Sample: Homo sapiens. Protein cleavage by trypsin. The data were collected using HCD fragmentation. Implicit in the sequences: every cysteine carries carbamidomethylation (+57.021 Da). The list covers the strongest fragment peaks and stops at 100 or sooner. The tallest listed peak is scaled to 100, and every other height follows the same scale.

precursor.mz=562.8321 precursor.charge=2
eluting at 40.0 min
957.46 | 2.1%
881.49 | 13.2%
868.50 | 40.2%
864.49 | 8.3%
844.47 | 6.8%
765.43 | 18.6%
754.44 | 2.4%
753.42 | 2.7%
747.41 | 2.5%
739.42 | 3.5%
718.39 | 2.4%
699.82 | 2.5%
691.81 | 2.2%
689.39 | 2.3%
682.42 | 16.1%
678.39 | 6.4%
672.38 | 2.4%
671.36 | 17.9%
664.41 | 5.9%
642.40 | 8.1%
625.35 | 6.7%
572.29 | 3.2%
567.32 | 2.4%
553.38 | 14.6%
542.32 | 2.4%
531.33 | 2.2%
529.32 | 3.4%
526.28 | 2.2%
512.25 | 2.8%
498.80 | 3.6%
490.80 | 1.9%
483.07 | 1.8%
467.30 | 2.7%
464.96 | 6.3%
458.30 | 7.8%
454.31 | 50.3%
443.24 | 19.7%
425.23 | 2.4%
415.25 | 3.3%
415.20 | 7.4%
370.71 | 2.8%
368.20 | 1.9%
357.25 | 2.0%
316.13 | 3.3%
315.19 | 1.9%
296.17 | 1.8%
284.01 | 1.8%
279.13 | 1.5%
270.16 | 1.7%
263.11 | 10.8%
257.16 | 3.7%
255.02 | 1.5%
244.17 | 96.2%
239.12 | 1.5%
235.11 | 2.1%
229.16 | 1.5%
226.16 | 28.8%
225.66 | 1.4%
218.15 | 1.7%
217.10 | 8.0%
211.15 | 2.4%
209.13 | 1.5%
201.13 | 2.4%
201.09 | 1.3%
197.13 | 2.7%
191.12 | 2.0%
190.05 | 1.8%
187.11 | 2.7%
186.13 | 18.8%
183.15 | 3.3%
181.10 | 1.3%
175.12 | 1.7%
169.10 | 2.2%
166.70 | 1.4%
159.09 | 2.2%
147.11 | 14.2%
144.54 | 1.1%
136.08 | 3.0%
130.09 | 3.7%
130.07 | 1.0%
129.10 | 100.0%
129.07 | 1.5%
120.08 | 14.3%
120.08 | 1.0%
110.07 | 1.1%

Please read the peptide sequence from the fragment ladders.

For precursor m/z 562.8321 and charge 2+: neutral mass 1123.650 Da.

y series, read from the C-terminus, beginning at water plus a proton (19.018):
y1 147.11: +128.09 = K
y2 244.17: +97.06 = P
y3 357.25: +113.08 = L/I
y4 454.31: +97.06 = P
y5 553.38: +99.07 = V
y6 682.42: +129.04 = E
y7 868.50: +186.08 = W
From the last y ion to the whole peptide (MH+): 256.16 = a gap that fits K + Q (order open)

b ladder from the N-terminus, baseline proton = 1.007:
b? 129.07: +128.06 = a gap that fits Q, or A + G (order open)
b? 257.16: +128.09 = K
b? 443.24: +186.08 = W
b? 572.29: +129.05 = E
b? 671.36: +99.07 = V
b? 881.49: +210.13 = a gap that fits L/I + P (order open)
Gap from the last b ion to MH+ - H2O: 225.16 = a gap that fits K + P (order open)

Reading, N- to C-terminus: {128.06}KWEVPLPK (unresolved stretches are given as masses). Leu and Ile weigh the same, so both are written L.

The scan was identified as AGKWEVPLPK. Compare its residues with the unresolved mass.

128.06 = AG (calculated 128.059)
Calculated mass 1123.639 Da; observed 1123.650 Da.

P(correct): 99%
Annotated peaks: b2 (129.07); y1-H2O (129.10); y1-NH3 (130.09); y1 (147.11); imm. W (159.09); internal PL-CO (183.15); internal GK (186.13); internal VP (197.13); internal PL (211.15); y2-H2O (226.16); y2 (244.17); b3 (257.16); internal KW (315.19); internal WE (316.13); y3 (357.25); internal WEV (415.20); a4 (415.25); b4 (443.24); y4 (454.31); y8++ (498.80); internal WEVP (512.25); y5 (553.38); b5 (572.29); y6-H2O (664.41); b6 (671.36); y6 (682.42); y7 (868.50); b8 (881.49)